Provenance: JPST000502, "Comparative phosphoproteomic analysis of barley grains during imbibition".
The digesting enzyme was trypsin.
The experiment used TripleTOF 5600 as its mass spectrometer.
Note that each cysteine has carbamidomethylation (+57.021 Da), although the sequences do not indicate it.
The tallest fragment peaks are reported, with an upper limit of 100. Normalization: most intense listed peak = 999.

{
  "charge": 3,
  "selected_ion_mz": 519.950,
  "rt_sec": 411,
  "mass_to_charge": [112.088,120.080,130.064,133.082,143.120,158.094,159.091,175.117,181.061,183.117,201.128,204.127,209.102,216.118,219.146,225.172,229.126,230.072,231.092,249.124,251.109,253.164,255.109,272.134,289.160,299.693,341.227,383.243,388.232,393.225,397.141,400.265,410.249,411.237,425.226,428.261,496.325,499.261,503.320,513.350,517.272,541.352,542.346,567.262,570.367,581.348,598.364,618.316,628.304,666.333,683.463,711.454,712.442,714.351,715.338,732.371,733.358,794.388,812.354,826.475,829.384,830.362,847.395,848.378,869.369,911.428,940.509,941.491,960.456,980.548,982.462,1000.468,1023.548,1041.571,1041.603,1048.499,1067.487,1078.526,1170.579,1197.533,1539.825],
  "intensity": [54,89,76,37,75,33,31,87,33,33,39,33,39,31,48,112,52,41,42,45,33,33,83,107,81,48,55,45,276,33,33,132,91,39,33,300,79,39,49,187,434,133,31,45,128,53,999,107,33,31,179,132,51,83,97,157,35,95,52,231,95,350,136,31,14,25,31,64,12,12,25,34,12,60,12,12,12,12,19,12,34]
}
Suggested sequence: RLASIGLDNTEVNR
Confidence: 0.99
Other contenders: n/a
Modifications: none
Monoisotopic mass: 1556.8271 Da
Explained intensity: 70%
Cleavages seen: 11 of 13
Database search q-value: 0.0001
Order not fixed by the main ion series: R1-A3
Matched peaks:
- 112.088: Imm-R-NH3
- 158.094: y1-NH3+
- 175.117: y1+
- 253.164: b2-NH3+
- 272.134: y2-NH3+
- 289.160: y2+
- 299.693: b6++
- 341.227: b3+
- 388.232: y3+
- 400.265: a4+
- 410.249: b4-H2O+
- 411.237: b4-NH3+
- 428.261: b4+
- 499.261: y4-H2O+
- 513.350: a5+
- 517.272: y4+
- 541.352: b5+
- 570.367: a6+
- 581.348: b6-NH3+
- 598.364: b6+
- 618.316: y5+
- 711.454: b7+
- 714.351: y6-H2O+
- 715.338: y6-NH3+
- 732.371: y6+
- 826.475: b8+
- 829.384: y7-H2O+
- 830.362: y7-NH3+
- 847.395: y7+
- 940.509: b9+
- 960.456: y8+
- 1000.468: y9-NH3+
- 1023.548: b10-H2O+
- 1041.571: b10+